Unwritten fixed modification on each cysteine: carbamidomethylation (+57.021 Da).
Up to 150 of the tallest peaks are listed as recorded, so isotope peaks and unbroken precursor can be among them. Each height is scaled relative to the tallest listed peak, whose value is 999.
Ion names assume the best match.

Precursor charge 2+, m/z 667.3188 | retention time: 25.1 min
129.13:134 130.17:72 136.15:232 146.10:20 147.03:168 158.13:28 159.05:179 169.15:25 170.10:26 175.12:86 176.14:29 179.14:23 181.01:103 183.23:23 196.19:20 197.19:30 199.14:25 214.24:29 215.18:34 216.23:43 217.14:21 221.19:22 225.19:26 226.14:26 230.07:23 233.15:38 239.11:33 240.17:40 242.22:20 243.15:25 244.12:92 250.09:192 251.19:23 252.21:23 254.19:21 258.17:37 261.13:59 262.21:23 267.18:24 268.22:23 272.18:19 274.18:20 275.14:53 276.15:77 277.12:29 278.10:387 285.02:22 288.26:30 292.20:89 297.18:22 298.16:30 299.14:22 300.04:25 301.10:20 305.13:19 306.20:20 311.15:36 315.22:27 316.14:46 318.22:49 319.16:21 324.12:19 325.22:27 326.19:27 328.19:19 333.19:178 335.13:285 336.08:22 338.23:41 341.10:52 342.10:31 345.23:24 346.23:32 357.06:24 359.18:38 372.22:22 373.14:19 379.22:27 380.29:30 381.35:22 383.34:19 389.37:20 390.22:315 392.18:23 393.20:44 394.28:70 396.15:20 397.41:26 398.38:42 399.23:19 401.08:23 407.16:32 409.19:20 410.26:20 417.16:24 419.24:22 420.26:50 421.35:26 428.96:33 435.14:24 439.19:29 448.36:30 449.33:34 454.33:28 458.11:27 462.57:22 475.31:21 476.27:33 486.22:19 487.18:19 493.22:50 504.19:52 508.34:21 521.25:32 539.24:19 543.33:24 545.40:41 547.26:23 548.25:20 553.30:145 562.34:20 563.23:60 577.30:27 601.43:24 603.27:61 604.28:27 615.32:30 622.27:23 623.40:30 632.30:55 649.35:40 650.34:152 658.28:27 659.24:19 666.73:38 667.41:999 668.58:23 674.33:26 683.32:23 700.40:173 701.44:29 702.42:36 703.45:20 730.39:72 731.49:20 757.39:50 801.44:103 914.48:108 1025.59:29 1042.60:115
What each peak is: 147.03 [y1 +K], 261.13 [y2 +N], 545.40 [y4 +HM[Oxidation]], 914.48 [y7 +QQI], 1042.60 [y8 +Q], 292.20 [b2 +QY], 420.26 [b3 +Q], 129.13 [y1-H2O], 244.12 [y2-NH3], 390.22 [y3-H2O], 274.18 [b2-H2O], 275.14 [b2-NH3], 392.18 [a3], 136.15 [imm Y]
Top candidate: QYQQQIHM[Oxidation]NK [secure, 98%]
Modified residues: oxidation on M8; Calculated monoisotopic mass: 1332.6245 Da; Precursor error: -1.1 ppm; Explained intensity: 18%; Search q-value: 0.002; Organism: Homo sapiens; Residues whose order the peaks leave open: Q1-Y2, Q4-I6, H7-M8

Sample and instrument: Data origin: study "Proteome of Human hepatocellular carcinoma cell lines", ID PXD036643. The sample originates from Homo sapiens. Conditions of this sample: run type: fraction series; strain: HCCLM3; material: cultured cells; health: hepatocellular carcinoma; medium: DMEM with 10% fetal bovine serum; extract: whole-cell lysate tryptic peptides, high-pH reversed-phase fractionated; fraction: 3. Digest: trypsin. The spectra come from Q Exactive HF, and fragmentation was by HCD. Fragments were measured at unit resolution, so match them within 0.5 m/z.